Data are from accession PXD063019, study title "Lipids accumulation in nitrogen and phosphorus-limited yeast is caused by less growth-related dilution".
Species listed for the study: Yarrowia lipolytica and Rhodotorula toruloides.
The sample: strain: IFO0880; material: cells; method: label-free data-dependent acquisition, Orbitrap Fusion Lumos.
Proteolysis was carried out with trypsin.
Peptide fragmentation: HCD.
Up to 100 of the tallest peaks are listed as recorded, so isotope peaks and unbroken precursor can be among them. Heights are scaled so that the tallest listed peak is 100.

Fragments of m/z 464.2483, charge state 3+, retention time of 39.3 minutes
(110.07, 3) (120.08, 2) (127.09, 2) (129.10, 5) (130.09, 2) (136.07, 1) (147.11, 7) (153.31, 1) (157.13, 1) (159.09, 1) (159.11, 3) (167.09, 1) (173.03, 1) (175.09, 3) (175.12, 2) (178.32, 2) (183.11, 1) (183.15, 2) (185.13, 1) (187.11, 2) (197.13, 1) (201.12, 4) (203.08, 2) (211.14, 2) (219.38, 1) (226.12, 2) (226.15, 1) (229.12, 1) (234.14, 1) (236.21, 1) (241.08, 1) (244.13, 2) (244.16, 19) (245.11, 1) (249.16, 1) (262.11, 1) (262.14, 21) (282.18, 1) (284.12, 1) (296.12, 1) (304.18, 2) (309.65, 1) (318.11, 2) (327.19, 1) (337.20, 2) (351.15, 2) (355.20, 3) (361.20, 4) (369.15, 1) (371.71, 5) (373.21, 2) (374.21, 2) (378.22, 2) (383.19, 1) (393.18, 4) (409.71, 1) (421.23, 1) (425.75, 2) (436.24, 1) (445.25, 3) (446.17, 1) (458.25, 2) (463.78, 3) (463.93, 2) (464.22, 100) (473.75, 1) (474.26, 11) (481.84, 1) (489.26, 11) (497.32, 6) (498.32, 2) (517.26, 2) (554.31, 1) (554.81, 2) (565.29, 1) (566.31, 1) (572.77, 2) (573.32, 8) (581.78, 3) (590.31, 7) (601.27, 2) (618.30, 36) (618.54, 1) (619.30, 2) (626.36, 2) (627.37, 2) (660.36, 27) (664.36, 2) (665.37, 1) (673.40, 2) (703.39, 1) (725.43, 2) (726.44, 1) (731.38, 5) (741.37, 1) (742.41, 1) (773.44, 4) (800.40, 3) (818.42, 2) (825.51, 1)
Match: RFGQELSVTEPK
Match confidence: secure
PTMs: none | Elemental formula: C61H99N17O20 | Theoretical neutral mass: 1389.7252 Da | Error: -1.5 ppm | Neutral mass: 1389.723 Da | Order not fixed by the main ion series: R1-F2
Fragment annotation:
618.30 → b5
660.36 → y6
244.16 → y2
489.26 → b4
474.26 → y4
573.32 → y5
590.31 → a5
147.11 → y1
731.38 → b6
129.10 → y1-H2O
201.12 → int(LS)
773.44 → y7
361.20 → b3
800.40 → b7-H2O
355.20 → y3-H2O
130.09 → y1-NH3
378.22 → y7-H2O²⁺
458.25 → precursor-H2O³⁺
601.27 → b5-NH3
304.18 → b2
120.08 → imm F
818.42 → b7
187.11 → y3²⁺
373.21 → y3
229.12 → y4-NH3²⁺
226.15 → y2-H2O
309.65 → b5²⁺
565.29 → b10-H2O²⁺
409.71 → b7²⁺
703.39 → a6
183.11 → int(LS-H2O)